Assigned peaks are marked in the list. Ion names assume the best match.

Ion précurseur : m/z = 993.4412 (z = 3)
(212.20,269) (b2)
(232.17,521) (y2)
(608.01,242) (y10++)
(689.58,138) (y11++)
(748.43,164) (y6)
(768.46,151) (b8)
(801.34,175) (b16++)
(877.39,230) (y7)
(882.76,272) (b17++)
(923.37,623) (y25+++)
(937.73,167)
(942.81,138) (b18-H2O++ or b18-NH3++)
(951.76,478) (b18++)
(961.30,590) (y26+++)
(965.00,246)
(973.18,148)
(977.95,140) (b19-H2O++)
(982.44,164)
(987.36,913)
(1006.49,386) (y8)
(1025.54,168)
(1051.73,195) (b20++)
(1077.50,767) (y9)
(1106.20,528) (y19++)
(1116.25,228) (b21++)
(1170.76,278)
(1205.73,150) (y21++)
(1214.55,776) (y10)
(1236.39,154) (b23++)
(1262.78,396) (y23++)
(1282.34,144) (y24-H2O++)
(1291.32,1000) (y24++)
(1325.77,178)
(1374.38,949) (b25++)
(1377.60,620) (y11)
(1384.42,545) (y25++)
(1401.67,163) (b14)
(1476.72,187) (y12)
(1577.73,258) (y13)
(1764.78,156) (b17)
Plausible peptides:
1. PNWGGGAKC(cam)GAC(cam)GKTVYHAEEIQC(cam)N(deam)GR | 98%
Molecular formula: C123H188N40O41S3
Calculated monoisotopic mass: 2977.3018 Da
Precursor error: -0.0 ppm
Explained intensity: 84%
From protein: Cysteine and glycine-rich protein 3 (CSRP3, A0A6J0SQ70)
Taxon: Pogona vitticeps
Observed mass: 2977.302 Da

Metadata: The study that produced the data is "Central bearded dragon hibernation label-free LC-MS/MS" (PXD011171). Taxon: Pogona vitticeps. Digestion protease: trypsin. The instrument in this experiment was Orbitrap Fusion Lumos. Expect fragment mass errors of up to 0.5 m/z.